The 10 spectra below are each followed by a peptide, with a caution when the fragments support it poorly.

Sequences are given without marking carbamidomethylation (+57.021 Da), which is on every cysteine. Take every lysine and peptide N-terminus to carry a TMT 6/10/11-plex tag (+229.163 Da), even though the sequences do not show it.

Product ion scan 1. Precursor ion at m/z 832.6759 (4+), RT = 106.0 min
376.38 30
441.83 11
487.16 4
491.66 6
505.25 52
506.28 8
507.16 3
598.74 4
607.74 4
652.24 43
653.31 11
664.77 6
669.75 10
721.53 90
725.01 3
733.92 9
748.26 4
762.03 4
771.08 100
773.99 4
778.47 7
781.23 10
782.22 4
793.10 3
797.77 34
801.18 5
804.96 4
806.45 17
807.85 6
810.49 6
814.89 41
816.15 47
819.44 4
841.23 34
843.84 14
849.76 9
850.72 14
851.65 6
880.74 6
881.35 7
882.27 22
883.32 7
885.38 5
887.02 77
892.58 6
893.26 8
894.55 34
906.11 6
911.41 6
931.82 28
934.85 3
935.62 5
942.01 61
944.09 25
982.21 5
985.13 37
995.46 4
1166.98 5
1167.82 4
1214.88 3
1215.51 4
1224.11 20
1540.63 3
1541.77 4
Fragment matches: {"y(1)": 376.38, "y(5) 2+": 441.83, "y(2)-H2O": 487.16, "y(2)": 505.25, "y(2) iso1": 506.28, "y(3)": 652.24, "y(3) iso1": 653.31, "y(9) 2+": 669.75, "b(11) 2+": 721.53, "y(10) 2+": 733.92, "b(12) 2+": 771.08, "y(4)": 781.23, "y(4) iso1": 782.22, "b(13) 2+": 814.89, "b(14) 2+": 849.76, "y(12) 2+": 850.72, "y(5)": 882.27, "y(5) iso1": 883.32, "y(13)-H2O 2+": 885.38, "b(6)-H2O": 893.26, "y(13) 2+": 894.55, "b(6)": 911.41, "b(15) 2+": 931.82, "y(14)-H2O 2+": 934.85, "y(14) 2+": 944.09, "b(19) 2+": 1166.98, "b(12)": 1540.63, "b(12) iso1": 1541.77}
Best match: NDPEILAMTNLVSAYQNNDITEFEK
ID confidence: 99%
Share of listed intensity explained: 56%; Cleavages seen: 13 of 24; Order not fixed by the main ion series: N1-L6, A7-L11, N17-D19

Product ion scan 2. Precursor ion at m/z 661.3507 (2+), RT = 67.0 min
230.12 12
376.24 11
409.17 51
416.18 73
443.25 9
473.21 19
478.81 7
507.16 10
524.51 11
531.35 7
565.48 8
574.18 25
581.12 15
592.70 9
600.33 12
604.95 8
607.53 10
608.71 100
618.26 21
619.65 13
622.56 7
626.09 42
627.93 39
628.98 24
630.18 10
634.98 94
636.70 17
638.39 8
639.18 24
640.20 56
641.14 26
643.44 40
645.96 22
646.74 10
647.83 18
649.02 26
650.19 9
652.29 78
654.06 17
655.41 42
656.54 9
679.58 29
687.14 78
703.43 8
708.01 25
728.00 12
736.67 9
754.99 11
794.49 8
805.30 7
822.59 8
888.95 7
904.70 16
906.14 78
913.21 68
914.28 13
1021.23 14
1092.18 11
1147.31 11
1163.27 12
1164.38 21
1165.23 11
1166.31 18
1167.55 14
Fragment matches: {"y(3)": 409.17, "b(2)": 416.18, "b(4)": 574.18, "y(5)": 634.98, "prec-H2O 2+": 652.29, "b(5)": 687.14, "y(7)": 805.30, "y(8)": 906.14, "b(7)": 913.21, "b(7) iso1": 914.28, "y(9)": 1021.23, "b(9)": 1147.31}
Best match: ADTGIPESFR
ID confidence: 99%
Share of listed intensity explained: 38%; Cleavages seen: 7 of 9; Order not fixed by the main ion series: P6-E7, S8-F9

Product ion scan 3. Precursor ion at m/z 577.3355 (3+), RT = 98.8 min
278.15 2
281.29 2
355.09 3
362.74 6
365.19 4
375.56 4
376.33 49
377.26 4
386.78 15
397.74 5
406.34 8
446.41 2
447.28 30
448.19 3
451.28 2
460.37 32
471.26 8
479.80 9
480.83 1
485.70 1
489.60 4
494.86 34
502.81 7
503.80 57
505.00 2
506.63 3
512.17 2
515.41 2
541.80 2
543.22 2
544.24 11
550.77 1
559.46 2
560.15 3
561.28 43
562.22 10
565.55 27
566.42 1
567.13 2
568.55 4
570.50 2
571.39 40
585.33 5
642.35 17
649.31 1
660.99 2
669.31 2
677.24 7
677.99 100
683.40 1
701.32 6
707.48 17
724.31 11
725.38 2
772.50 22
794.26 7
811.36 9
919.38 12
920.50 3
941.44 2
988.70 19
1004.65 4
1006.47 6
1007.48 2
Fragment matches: {"y(4) 2+": 362.74, "y(1)": 376.33, "y(1) iso1": 377.26, "b(6) 2+": 386.78, "y(5) 2+": 406.34, "y(2)": 447.28, "y(2) iso1": 448.19, "b(7) 2+": 460.37, "y(6) 2+": 479.80, "b(8)-H2O 2+": 494.86, "b(8) 2+": 503.80, "y(7) 2+": 515.41, "y(3)-NH3": 544.24, "y(3)": 561.28, "y(3) iso1": 562.22, "prec-H2O 3+": 571.39, "b(9) 2+": 585.33, "b(10) 2+": 642.35, "b(11) 2+": 677.99, "b(5)": 701.32, "y(4)": 724.31, "y(4) iso1": 725.38, "b(6)": 772.50, "y(5)": 811.36, "b(7)": 919.38, "b(7) iso1": 920.50, "b(8)": 1006.47, "b(8) iso1": 1007.48}
Best match: LASSIAFSYNAK
ID confidence: 99%
Share of listed intensity explained: 77%; Cleavages seen: 7 of 11; Order not fixed by the main ion series: L1-I5

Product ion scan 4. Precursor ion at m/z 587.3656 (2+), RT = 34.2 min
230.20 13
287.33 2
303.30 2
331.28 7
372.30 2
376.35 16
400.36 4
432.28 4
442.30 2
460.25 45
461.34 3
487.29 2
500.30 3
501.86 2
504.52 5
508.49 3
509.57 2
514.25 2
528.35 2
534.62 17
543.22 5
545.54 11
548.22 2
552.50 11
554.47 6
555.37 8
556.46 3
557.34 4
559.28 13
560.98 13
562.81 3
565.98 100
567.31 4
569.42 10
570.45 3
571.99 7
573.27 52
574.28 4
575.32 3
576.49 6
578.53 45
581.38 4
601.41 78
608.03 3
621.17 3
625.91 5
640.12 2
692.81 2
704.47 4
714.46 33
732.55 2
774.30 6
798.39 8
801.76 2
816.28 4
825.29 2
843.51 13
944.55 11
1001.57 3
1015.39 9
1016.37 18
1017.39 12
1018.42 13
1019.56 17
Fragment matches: {"a(1)": 303.30, "b(1)": 331.28, "y(1)": 376.35, "a(2)": 432.28, "b(2)-H2O": 442.30, "b(2)": 460.25, "b(2) iso1": 461.34, "b(3)-H2O": 555.37, "b(3)-H2O iso1": 556.46, "b(3)": 573.27, "b(3) iso1": 574.28, "prec-H2O 2+": 578.53, "y(4)": 601.41, "y(5)": 714.46, "b(6)": 798.39, "y(6)": 843.51}
Best match: TEIAPGK
ID confidence: 75%

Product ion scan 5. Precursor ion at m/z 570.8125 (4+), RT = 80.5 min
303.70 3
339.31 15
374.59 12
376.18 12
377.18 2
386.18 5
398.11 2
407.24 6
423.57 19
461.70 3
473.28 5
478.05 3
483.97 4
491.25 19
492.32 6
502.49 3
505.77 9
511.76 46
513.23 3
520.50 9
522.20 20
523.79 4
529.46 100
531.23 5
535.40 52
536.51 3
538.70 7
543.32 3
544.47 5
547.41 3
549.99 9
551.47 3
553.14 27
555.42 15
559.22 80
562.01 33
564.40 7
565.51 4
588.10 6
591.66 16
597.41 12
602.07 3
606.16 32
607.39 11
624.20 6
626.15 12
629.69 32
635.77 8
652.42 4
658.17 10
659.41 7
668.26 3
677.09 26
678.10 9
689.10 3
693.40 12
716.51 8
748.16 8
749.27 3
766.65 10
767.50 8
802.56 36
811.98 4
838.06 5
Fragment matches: {"y(4) 2+": 339.31, "y(5) 2+": 374.59, "y(1)": 376.18, "y(1) iso1": 377.18, "y(2)": 491.25, "y(2) iso1": 492.32, "a(1)": 559.22, "y(3)": 606.16, "y(4)": 677.09, "y(4) iso1": 678.10, "y(5)": 748.16, "y(5) iso1": 749.27, "b(10) 2+": 802.56}
Best match: KLGEMWNNTAADDK
ID confidence: 99%
Share of listed intensity explained: 30%; Cleavages seen: 5 of 13; Order not fixed by the main ion series: K1-T9

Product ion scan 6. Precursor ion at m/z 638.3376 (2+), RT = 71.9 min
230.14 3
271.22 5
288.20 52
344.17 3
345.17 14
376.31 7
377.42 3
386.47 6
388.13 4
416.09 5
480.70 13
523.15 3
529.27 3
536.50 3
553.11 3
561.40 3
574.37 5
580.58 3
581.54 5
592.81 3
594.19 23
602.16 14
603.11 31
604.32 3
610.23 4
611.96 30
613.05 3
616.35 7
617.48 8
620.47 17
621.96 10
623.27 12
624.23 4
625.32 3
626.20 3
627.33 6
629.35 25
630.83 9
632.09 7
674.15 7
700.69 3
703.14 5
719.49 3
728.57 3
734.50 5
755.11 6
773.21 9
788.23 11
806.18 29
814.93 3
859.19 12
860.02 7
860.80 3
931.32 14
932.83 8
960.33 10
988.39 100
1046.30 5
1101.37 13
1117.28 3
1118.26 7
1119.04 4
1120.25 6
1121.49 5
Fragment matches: {"y(2)": 288.20, "b(1)": 345.17, "a(2)": 388.13, "b(2)": 416.09, "b(3)": 602.16, "prec-H2O 2+": 629.35, "y(5)": 674.15, "b(4)": 788.23, "b(5)": 859.19, "b(5) iso1": 860.02, "y(7)": 931.32, "a(6)": 960.33, "b(6)": 988.39, "b(7)": 1101.37}
Best match: DAWWAEIR
ID confidence: 99%
Share of listed intensity explained: 45%; Cleavages seen: 7 of 7; Order not fixed by the main ion series: none

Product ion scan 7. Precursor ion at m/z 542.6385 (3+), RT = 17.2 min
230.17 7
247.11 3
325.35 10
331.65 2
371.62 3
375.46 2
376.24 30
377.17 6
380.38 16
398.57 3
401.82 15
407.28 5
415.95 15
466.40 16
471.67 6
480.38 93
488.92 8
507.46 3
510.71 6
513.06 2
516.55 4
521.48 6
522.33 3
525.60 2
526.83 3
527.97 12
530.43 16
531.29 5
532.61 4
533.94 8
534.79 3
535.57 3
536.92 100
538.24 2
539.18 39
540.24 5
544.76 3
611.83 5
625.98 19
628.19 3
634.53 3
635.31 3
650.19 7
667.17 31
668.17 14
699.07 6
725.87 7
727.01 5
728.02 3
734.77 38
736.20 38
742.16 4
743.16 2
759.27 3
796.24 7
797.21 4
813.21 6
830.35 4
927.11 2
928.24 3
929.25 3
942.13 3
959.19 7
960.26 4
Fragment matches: {"y(1)": 376.24, "y(1) iso1": 377.17, "b(5) 2+": 380.38, "b(6) 2+": 415.95, "b(7) 2+": 480.38, "y(2)": 539.18, "b(9) 2+": 625.98, "y(3)": 667.17, "y(3) iso1": 668.17, "b(5)": 759.27, "y(4)": 796.24, "y(4) iso1": 797.21, "b(6)": 830.35}
Best match: RTASNAEQYK
ID confidence: 99%
Share of listed intensity explained: 40%; Cleavages seen: 5 of 9; Order not fixed by the main ion series: R1-N5

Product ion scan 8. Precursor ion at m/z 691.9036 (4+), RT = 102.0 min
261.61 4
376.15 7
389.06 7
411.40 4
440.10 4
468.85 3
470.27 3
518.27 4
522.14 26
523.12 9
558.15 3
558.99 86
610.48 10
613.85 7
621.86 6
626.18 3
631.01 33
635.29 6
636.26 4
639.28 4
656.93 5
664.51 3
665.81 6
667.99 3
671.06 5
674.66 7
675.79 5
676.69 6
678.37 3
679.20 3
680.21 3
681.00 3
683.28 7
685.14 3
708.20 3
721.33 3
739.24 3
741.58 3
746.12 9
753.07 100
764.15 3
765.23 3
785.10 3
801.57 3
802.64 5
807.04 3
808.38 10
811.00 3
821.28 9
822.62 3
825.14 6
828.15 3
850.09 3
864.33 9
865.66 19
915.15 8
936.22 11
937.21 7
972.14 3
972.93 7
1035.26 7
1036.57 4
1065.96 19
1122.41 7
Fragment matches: {"y(4)": 522.14, "y(4) iso1": 523.12, "b(6) 2+": 558.99, "y(11) 2+": 631.01, "y(5)": 635.29, "y(6)-H2O": 746.12, "b(9) 2+": 753.07, "y(6)": 764.15, "y(19) 3+": 808.38, "y(7)": 821.28, "b(19) 3+": 864.33, "b(11) 2+": 865.66, "y(8)": 936.22, "y(8) iso1": 937.21, "y(9)": 1035.26, "b(15) 2+": 1065.96}
Best match: LFVAVKPYQPQVDGEIPLHR
ID confidence: 99%
Share of listed intensity explained: 63%; Cleavages seen: 10 of 19; Order not fixed by the main ion series: F2-K6, P7-Q9, P10-Q11, P17-H19

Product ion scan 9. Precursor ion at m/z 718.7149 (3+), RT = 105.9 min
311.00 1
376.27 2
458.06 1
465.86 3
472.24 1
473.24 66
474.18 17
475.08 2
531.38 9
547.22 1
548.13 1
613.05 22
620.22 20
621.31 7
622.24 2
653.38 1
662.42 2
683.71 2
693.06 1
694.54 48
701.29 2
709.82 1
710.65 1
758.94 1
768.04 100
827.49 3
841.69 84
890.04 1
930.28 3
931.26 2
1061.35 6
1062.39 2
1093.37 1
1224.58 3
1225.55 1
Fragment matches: {"y(5) 2+": 465.86, "y(2) or b(2)": 473.24, "b(7) 2+": 531.38, "b(8) 2+": 613.05, "y(3)": 620.22, "y(3) iso1": 621.31, "b(9) 2+": 694.54, "y(9)-H2O 2+": 701.29, "b(10) 2+": 768.04, "y(11) 2+ or b(11) 2+": 841.69, "y(5)": 930.28, "y(5) iso1": 931.26, "b(7)": 1061.35, "b(7) iso1": 1062.39, "b(8)": 1224.58, "b(8) iso1": 1225.55}
Best match: DQDFLNVYYFFPK
ID confidence: 99%
Share of listed intensity explained: 90%; Cleavages seen: 4 of 12; Order not fixed by the main ion series: D1-V7, F11-K13

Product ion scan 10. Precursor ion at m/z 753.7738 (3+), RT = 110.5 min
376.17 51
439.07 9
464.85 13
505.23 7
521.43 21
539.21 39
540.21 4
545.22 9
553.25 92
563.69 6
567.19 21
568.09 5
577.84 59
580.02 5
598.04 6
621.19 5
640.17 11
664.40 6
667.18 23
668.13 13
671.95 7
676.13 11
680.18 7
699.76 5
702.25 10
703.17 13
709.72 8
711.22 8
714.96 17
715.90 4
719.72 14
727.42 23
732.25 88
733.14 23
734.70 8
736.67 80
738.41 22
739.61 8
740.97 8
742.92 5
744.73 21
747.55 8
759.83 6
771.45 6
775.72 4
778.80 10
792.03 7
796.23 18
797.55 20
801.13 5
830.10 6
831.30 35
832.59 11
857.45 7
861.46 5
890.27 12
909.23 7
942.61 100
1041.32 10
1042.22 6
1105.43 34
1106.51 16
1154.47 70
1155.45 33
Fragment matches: {"y(1)": 376.17, "b(7) 2+": 521.43, "y(2)": 539.21, "y(2) iso1": 540.21, "y(7) 2+": 553.25, "b(8) 2+": 577.84, "y(3)": 667.18, "y(3) iso1": 668.13, "b(10) 2+": 676.13, "y(10) 2+": 714.96, "b(11) 2+": 732.25, "y(11) 2+": 771.45, "y(4)": 796.23, "b(5)": 831.30, "y(5)": 909.23, "b(14) 2+": 942.61, "b(7)": 1041.32, "b(7) iso1": 1042.22, "y(7)": 1105.43, "y(7) iso1": 1106.51, "b(8)": 1154.47, "b(8) iso1": 1155.45}
Best match: MDELLPLIPVLEQYK
ID confidence: 99%
Share of listed intensity explained: 61%; Cleavages seen: 9 of 14; Order not fixed by the main ion series: M1-L4, P6-L7, P9-V10

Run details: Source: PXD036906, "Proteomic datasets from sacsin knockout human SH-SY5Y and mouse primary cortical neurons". organism=Mus musculus. Protein cleavage by trypsin. Fragmentation method: CID. Low-resolution MS/MS; allow 0.5 m/z on fragment masses.